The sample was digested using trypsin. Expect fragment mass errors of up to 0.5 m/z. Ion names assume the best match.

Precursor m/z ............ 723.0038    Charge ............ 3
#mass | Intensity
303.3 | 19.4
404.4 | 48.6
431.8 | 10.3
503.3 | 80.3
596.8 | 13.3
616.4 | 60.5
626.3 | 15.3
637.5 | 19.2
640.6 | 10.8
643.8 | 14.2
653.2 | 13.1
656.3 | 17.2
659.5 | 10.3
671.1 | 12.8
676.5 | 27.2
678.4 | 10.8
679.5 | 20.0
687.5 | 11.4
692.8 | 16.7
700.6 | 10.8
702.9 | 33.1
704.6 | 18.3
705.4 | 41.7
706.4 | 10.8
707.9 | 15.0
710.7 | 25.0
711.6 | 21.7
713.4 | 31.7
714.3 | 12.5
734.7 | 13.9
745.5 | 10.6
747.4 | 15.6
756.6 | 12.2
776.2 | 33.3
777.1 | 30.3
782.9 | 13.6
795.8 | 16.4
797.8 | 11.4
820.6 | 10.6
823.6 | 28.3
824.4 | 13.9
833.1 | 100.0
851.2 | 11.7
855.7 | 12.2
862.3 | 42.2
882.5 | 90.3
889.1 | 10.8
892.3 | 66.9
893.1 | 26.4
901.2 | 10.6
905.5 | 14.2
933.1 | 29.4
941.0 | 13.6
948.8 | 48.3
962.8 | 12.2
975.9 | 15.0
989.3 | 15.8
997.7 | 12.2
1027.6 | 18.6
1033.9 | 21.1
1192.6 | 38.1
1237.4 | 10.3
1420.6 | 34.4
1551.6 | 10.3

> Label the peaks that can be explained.
y(2) 303.3, y(3) 404.4, y(7)^2 431.8, y(4) 503.3, b(12)^2 596.8, y(5) 616.4, b(7) 676.5, y(6) 747.4, b(15)^2 776.2, y(14)^2 795.8, b(16)^2 833.1, y(7) 862.3, b(17)^2 882.5, y(16)^2 889.1, b(9) 905.5, b(18)^2 933.1, y(17)^2 962.8, y(19)^2 1033.9, b(12) 1192.6, b(14) 1420.6, b(15) 1551.6

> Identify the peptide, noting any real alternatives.
TAAFADVDNDGDLDMLVTQR
Probability: 0.99

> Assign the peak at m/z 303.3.
The peak at m/z 303.3 is the ion y(2), which here means the last 2 residues (QR), charge 1+.